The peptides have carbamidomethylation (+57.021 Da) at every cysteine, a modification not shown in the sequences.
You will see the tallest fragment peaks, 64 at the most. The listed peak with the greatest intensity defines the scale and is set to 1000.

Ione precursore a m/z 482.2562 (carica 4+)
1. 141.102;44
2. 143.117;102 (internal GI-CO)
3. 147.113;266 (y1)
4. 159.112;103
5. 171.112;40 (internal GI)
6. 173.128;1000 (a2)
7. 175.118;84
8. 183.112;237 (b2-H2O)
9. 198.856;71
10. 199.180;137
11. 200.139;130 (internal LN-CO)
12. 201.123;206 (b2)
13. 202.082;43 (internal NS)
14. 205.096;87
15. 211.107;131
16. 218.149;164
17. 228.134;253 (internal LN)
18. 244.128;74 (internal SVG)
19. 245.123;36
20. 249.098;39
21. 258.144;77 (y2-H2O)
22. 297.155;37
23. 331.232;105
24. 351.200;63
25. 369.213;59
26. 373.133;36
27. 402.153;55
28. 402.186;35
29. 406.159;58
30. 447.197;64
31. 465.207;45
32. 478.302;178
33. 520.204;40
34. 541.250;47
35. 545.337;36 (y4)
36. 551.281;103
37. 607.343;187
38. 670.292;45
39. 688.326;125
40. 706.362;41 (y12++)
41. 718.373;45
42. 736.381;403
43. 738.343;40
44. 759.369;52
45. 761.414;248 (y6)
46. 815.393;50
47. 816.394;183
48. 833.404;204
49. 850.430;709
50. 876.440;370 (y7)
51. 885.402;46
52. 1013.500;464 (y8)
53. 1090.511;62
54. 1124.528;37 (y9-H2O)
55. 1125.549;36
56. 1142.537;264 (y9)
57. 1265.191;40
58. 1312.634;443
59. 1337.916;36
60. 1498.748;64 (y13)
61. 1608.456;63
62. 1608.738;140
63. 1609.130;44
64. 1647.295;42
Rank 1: TVLNSVGIEHDSERLEK, probability 90%
Chemical formula: C81H136N24O30
Calculated monoisotopic mass: 1924.9854 Da
Intensity explained: 45%
Taxon: Schistosoma mansoni
Neutral mass: 1924.996 Da
Order not fixed by the main ion series: T1-V2, L3-N4, V6-I8, S12-E13, R14-E16

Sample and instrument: The sample derives from Schistosoma mansoni. Reanalysis of shotgun proteomics data from dissected esophageal fragments of adult Schistosoma mansoni worms, aimed at characterising esophageal gland proteins (such as MEG proteins) as potential vaccine antigens. The original design compared esophageal fragments with the posterior male body as a reference proteome. Protease for the digest: trypsin. Note that the instrument was Q Exactive HF.